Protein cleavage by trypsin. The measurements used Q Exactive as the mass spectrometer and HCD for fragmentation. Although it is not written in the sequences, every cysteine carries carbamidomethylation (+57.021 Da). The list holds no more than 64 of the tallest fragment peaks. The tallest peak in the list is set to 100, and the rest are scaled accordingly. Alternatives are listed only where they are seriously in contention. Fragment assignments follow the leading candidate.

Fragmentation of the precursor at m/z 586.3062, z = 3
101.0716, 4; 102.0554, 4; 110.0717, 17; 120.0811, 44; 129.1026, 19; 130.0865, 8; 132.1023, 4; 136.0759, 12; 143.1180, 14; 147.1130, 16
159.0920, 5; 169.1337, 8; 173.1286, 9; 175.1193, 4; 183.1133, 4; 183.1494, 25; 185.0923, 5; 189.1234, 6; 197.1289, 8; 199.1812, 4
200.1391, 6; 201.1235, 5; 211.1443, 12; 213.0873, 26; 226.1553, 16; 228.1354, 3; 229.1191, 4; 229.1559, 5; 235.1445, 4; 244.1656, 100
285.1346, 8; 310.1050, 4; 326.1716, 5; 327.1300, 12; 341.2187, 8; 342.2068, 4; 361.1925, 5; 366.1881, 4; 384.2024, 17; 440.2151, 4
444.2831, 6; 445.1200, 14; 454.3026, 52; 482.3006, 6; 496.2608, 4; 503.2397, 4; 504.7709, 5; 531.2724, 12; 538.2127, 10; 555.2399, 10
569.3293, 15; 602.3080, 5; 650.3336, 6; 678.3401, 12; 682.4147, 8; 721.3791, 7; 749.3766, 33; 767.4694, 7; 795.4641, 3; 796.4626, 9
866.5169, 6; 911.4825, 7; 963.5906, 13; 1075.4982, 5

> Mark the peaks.
147.1130: y1+ +K
244.1656: y2+ +P
454.3026: y4+ +PI
569.3293: y5+ +D
682.4147: y6+ +L
796.4626: y7+ +N
911.4825: y8+ +D
504.7709: y9++ +P
384.2024: b3+ +FVH
531.2724: b4+ +F
678.3401: b5+ +F
749.3766: b6+ +A
1075.4982: b9+ +PDN
129.1026: y1-H2O+
130.0865: y1-NH3+
226.1553: y2-H2O+
496.2608: y9-NH3++
366.1881: b3-H2O+
721.3791: a6+
183.1494: internal PI-CO
185.0923: internal PD-CO
200.1391: internal NL-CO
201.1235: internal LD-CO
211.1443: internal PI
213.0873: internal PD
228.1354: internal NL
229.1191: internal LD
285.1346: internal HF
326.1716: internal LDP
327.1300: internal PDN
440.2151: internal PDNL
503.2397: internal HFFA
555.2399: internal PDNLD
110.0717: immonium H
120.0811: immonium F

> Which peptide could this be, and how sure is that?
* FVHFFAPDNLDPIPK	secure

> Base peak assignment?
The peak at m/z 244.1656 is assigned to y2+, which represents the last 2 residues (PK), charge 1+.

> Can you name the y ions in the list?
y1, y2, y4, y5, y6, y7, y8 and y9.

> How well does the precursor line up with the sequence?
m/z calculated: 586.3068. Resulting error: -1.0 ppm.

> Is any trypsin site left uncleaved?
The peptide contains none.